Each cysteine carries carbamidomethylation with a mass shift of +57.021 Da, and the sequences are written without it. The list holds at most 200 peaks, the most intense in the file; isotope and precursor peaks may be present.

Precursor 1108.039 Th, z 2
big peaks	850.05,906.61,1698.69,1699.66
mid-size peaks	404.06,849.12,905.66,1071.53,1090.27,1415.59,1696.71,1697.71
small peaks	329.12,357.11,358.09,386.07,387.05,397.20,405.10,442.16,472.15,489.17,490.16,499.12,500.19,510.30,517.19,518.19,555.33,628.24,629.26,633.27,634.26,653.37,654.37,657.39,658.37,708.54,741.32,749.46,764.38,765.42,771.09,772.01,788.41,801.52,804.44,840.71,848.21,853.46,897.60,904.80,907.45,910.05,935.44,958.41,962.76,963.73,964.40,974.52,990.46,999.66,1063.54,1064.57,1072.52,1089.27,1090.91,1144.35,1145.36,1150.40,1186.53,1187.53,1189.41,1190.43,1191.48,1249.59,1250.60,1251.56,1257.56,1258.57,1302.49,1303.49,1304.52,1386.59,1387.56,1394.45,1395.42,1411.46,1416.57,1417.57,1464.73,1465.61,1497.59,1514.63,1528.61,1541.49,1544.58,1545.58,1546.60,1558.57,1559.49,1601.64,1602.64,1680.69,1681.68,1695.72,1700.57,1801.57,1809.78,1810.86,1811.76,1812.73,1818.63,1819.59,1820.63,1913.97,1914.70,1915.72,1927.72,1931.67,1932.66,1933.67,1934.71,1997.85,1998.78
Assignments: 906.61 y15^2, 1698.69 y14, 850.05 y14^2, 1699.66 y14 M+1, 1071.53 y8, 404.06 b4, 1257.56 y10, 517.19 b5, 489.17 a5, 1072.52 y8 M+1, 1386.59 y11, 935.44 y7, 804.44 y6, 657.39 y5, 1144.35 b11, 1387.56 y11 M+1, 1680.69 y14-H2O, 1186.53 y9, 510.30 y4, 499.12 b5-H2O, 1258.57 y10 M+1, 1558.57 b14, 1514.63 y12, 1818.63 b16, 1394.45 b13-NH3, 387.05 b4-NH3, 1559.49 b14 M+1, 1145.36 b11 M+1, 1819.59 b16 M+1, 397.20 y3, 386.07 b4-H2O, 958.41 b9, 518.19 b5 M+1, 1395.42 b13-NH3 M+1, 1187.53 y9 M+1, 1411.46 b13, 405.10 b4 M+1, 658.37 y5 M+1
Shortlist:
  CGADIPSQEADK[Label:13C(6)15N(2)]MFFLIEK[Label:13C(6)15N(2)]: very high, 99%
Modified residues: a heavy SILAC label on K12 and a heavy SILAC label on K19
Elemental formula: C85[13C]12H151N19[15N]4O31S2
Explained intensity: 57%
Backbone bonds with an ion: 12 of 18
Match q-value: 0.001
From protein: Interferon-induced GTP-binding protein Mx2 (MX2, P20592)
Species: Homo sapiens
Residues whose order the peaks leave open: C1-D4, P6-S7, I17-K19

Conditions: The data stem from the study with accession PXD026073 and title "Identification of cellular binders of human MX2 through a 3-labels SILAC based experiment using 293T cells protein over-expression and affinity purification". In terms of species, the sample is from Homo sapiens. Conditions of this sample: strain: 293T; material: cell lysate; extract: streptavidin affinity purification. Enzymatic digestion was performed using trypsin. Which instrument? LTQ Orbitrap Velos. The fragment scans are low resolution (about ±0.5 m/z).